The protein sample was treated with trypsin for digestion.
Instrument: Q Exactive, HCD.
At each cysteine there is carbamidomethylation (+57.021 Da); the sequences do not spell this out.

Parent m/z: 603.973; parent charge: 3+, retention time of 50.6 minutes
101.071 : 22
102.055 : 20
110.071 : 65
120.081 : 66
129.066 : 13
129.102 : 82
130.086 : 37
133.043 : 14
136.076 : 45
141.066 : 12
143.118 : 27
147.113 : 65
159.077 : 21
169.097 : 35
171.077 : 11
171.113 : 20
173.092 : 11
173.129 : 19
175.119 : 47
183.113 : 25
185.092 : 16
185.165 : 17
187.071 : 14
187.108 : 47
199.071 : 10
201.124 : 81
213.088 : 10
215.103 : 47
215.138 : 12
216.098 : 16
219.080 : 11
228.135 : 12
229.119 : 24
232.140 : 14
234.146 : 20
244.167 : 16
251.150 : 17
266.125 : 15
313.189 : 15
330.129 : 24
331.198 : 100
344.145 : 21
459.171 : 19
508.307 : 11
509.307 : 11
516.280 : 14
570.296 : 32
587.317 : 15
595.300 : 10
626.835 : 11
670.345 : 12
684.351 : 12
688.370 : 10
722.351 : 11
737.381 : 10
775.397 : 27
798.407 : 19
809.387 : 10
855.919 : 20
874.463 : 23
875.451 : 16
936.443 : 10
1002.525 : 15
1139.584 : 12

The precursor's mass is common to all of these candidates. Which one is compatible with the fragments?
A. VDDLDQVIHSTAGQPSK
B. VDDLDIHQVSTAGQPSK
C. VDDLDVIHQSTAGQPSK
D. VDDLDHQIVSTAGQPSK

Answer B: VDDLDIHQVSTAGQPSK.

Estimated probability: 0.99
Peak labels:
147.113	y1
234.146	y2
331.198	y3
516.280	y5
587.317	y6
688.370	y7
775.397	y8
874.463	y9
1002.525	y10
1139.584	y11
570.296	y11++
626.835	y12++
684.351	y13++
798.407	y15++
855.919	y16++
215.103	b2
330.129	b3
936.443	b8
129.102	y1-H2O
130.086	y1-NH3
313.189	y3-H2O
670.345	y7-H2O
187.108	a2
129.066	int. AG
173.092	int. TA
185.092	int. PS
201.124	int. DL-CO
228.135	int. QV
229.119	int. DL
251.150	int. IH
266.125	int. HQ
344.145	int. DDL
459.171	int. DDLD
101.071	Imm-Q
110.071	Imm-H